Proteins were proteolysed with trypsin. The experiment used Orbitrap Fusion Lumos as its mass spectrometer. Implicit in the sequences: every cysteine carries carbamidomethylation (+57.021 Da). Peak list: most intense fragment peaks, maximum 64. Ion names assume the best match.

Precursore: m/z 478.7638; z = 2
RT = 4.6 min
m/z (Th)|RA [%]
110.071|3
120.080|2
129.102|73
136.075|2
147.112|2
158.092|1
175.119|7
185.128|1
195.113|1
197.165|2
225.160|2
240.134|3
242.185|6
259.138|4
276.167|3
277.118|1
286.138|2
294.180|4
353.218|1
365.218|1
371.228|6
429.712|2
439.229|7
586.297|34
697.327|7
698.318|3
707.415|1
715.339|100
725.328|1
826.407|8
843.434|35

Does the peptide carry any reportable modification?
Modifications to report: none.

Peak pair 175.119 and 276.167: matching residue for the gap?
The gap comes to 101.048. The residue that fits is threonine (T), residue mass 101.048.

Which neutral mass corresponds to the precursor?
955.513 Da, i.e. (m/z − 1.00728) × 2.

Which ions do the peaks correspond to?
{"175.119": "y1+", "276.167": "y2+", "439.229": "y3+", "586.297": "y4+", "715.339": "y5+", "843.434": "y6+", "242.185": "b2+", "371.228": "b3+", "158.092": "y1-NH3+", "259.138": "y2-NH3+", "697.327": "y5-H2O+", "698.318": "y5-NH3+", "826.407": "y6-NH3+", "225.160": "b2-NH3+", "353.218": "b3-H2O+", "277.118": "int(EF)", "120.080": "immonium F", "136.075": "immonium Y"}

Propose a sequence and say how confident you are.
LKEFYTR
Chance of being right: 99%

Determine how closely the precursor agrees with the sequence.
From the calculated m/z, 478.7636, an error of +0.3 ppm follows.

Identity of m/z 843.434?
The m/z 843.434 peak is y6+, meaning the last 6 residues (KEFYTR), charge 1+.

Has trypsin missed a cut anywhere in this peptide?
Missed cleavage count: 1; located after K2.